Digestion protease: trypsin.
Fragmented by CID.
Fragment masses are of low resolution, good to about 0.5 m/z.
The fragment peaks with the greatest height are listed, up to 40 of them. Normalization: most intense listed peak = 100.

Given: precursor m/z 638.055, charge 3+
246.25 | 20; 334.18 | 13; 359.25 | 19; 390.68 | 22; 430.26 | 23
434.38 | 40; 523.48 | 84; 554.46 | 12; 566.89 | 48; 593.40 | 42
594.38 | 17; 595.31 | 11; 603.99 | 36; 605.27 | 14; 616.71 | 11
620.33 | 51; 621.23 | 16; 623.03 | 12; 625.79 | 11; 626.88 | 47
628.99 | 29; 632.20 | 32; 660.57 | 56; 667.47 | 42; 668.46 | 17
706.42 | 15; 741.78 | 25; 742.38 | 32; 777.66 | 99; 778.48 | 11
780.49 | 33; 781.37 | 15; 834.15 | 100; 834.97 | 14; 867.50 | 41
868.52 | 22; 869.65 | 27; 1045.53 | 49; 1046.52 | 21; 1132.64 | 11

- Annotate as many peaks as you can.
  246.25,y2
359.25,y3
430.26,y4
593.40,y5
706.42,y6
1045.53,y9
523.48,y9(2+)
1132.64,y10
566.89,y10(2+)
554.46,b4
667.47,b5
334.18,b5(2+)
780.49,b6
867.50,b7
603.99,b10(2+)
660.57,b11(2+)
742.38,b12(2+)
777.66,b13(2+)
834.15,b14(2+)
869.65,b15(2+)
632.20,precursor-H2O(3+)
594.38,y5 isotope
668.46,b5 isotope
781.37,b6 isotope
868.52,b7 isotope
1046.52,y9 isotope

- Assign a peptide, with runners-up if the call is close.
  {"(+229.16)-GVPALLSPELLYALAR": "99%"}